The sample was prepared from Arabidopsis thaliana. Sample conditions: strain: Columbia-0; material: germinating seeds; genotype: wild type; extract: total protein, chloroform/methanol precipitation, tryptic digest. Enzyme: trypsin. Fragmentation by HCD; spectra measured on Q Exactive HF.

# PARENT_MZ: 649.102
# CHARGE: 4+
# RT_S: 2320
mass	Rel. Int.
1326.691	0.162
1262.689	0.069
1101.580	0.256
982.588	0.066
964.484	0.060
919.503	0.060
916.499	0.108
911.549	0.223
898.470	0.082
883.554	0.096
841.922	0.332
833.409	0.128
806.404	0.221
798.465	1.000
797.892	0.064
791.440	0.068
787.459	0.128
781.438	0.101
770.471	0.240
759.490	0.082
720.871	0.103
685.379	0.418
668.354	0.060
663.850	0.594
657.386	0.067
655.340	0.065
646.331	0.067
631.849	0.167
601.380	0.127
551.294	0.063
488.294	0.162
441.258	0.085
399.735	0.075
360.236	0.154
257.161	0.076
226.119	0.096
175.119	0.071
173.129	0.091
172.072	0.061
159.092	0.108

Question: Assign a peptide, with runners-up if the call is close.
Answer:
  [+57.0215]-NLRPFLIAGNNPQGQEWLQGRK, fairly confident, 85%

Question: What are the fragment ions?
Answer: b6 (798.47), y11++ (663.85), b5 (685.38), y15++ (841.92), y9 (1101.58), a6 (770.47), b7 (911.55), y14++ (806.40), y11 (1326.69), y4 (488.29), y3 (360.24), y15-NH3++ (833.41), y6 (787.46), y5 (601.38), immonium W (159.09), y7 (916.50), y12++ (720.87), b6-NH3 (781.44), PQ internal (226.12), a7 (883.55), b3 (441.26), y16++ (898.47), a2 (257.16), b6++ (399.74), a5 (657.39), b8 (982.59), y11-NH3++ (655.34), y14-NH3++ (797.89), y9++ (551.29), b1 (172.07), b5-NH3 (668.35)

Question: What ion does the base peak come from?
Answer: The identity of the m/z 798.465 peak is b6: the first 6 residues (NLRPFL), charge 1+.

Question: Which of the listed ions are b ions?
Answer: b1, b3, b5, b6, b7 and b8.

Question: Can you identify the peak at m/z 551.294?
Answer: m/z 551.294 is assigned as y9++, that is, the last 9 residues (GQEWLQGRK), charge 2+.

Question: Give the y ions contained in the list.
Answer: y3, y4, y5, y6, y7, y9, y11, y12, y14, y15 and y16.